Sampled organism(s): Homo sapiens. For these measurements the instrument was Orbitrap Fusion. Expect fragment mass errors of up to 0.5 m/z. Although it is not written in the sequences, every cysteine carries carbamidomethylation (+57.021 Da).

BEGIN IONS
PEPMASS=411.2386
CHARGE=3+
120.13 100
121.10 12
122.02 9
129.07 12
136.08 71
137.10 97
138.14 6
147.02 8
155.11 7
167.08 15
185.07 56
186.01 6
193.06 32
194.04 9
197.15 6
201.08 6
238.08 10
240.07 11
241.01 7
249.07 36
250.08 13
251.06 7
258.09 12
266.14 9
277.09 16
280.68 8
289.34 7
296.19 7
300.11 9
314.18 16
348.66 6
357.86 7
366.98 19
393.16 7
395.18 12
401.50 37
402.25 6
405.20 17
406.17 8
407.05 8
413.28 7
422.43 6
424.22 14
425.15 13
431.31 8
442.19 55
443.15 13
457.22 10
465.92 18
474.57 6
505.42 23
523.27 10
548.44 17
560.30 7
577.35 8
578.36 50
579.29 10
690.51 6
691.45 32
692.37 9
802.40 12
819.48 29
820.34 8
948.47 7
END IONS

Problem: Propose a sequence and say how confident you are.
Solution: K(+8)FEQLK(+8)QER(+10), very high

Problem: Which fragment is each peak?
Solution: [(120.13, "imm. F"), (167.08, "y1-H2O"), (185.07, "y1"), (266.14, "b2-H2O"), (280.68, "y4-H2O++"), (296.19, "y2-H2O"), (314.18, "y2"), (395.18, "b3-H2O"), (405.20, "precursor-H2O+++"), (413.28, "b3"), (424.22, "y3-H2O"), (442.19, "y3"), (443.15, "y3 isotope"), (465.92, "y7-H2O++"), (523.27, "b4-H2O"), (548.44, "y8++"), (560.30, "y4-H2O"), (578.36, "y4"), (579.29, "y4 isotope"), (691.45, "y5"), (692.37, "y5 isotope"), (819.48, "y6"), (820.34, "y6 isotope"), (948.47, "y7")]

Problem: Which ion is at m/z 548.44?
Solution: Ion: y8++. m/z: 548.44. Corresponds to the last 8 residues (FEQLKQER), charge 2+.

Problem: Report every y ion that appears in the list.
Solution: y1, y2, y3, y4, y5, y6, y7 and y8.